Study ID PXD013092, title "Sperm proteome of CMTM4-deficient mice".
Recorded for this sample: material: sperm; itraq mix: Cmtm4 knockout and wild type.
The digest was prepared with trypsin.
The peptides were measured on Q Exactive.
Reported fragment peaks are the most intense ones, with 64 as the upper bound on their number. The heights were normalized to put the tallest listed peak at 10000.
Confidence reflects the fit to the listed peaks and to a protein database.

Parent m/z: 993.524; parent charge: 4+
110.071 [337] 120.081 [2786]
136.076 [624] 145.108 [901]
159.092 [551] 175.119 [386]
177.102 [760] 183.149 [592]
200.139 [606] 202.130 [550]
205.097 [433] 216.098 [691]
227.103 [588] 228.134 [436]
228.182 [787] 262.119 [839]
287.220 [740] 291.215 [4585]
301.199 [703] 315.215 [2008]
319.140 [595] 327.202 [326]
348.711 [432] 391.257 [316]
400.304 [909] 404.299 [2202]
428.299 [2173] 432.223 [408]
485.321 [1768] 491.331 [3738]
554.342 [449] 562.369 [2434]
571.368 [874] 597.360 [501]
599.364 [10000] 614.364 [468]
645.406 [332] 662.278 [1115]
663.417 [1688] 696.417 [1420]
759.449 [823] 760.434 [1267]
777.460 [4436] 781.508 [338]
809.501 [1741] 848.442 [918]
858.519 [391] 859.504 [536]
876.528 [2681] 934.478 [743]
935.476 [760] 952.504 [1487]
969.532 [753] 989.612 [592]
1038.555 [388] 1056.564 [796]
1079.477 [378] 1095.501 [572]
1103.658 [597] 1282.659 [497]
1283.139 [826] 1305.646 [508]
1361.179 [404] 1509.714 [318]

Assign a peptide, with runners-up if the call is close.
- (itraq4)-GLLGNPIC(cam)SPEYWK(itraq4)PSTFGGDVGFNLVNTASLK(itraq4) (99%)

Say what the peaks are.
immonium F 120.081
immonium Y 136.076
intact tag 145.108
immonium W 159.092
int FG-CO 177.102
int NL-CO 200.139
b1 202.130
int FG 205.097
int NT 216.098
int PE 227.103
int NL 228.134
int FN 262.119
a2 287.220
y1 291.215
b2 315.215
int GFN 319.140
int NLV 327.202
a3 400.304
y2 404.299
b3 428.299
int GFNL 432.223
b4 485.321
y3 491.331
y4 562.369
a5 571.368
b5 599.364
y5-H2O 645.406
y5 663.417
b6 696.417
y6-H2O 759.449
y6-NH3 760.434
y6 777.460
a7 781.508
b7 809.501
int PEYWK(itraq4) 848.442
y7-H2O 858.519
y7-NH3 859.504
y7 876.528
b14++ 952.504
b8 969.532
y8 989.612
b9-H2O 1038.555
b9 1056.564
y9 1103.658
b11 1282.659
b21++ 1283.139
b23++ 1361.179